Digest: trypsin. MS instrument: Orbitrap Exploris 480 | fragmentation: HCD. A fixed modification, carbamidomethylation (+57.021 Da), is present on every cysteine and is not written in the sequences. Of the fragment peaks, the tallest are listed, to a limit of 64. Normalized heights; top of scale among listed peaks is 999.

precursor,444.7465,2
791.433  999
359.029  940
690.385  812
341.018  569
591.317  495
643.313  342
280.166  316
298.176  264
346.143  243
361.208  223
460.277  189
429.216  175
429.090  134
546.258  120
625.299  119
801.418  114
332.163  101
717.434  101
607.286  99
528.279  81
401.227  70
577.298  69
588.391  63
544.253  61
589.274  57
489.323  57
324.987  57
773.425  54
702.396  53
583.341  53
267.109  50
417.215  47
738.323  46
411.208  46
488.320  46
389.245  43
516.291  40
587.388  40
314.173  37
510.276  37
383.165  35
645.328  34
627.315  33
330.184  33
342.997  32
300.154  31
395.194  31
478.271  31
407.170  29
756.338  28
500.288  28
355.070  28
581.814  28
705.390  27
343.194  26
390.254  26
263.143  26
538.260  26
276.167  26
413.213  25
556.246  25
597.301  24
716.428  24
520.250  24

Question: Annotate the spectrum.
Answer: 280.166: b3-H2O, 298.176: b3, 314.173: internal-VDV, 330.184: internal-VMV, 332.163: internal-TVM, 343.194: y3-H2O, 346.143: internal-MVD, 361.208: y3, 411.208: b4-H2O, 429.216: b4, 460.277: y4, 510.276: b5-H2O, 591.317: y5, 625.299: b6-H2O, 643.313: b6, 690.385: y6, 773.425: y7-H2O, 791.433: y7

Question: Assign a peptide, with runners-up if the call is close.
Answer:
- PTVMVDVK, very high, 99%

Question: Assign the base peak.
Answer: What appears at m/z 791.433 is y7, namely the last 7 residues (TVMVDVK), charge 1+.

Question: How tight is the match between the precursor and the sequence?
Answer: The theoretical m/z is 444.7466, which gives an error of -0.2 ppm.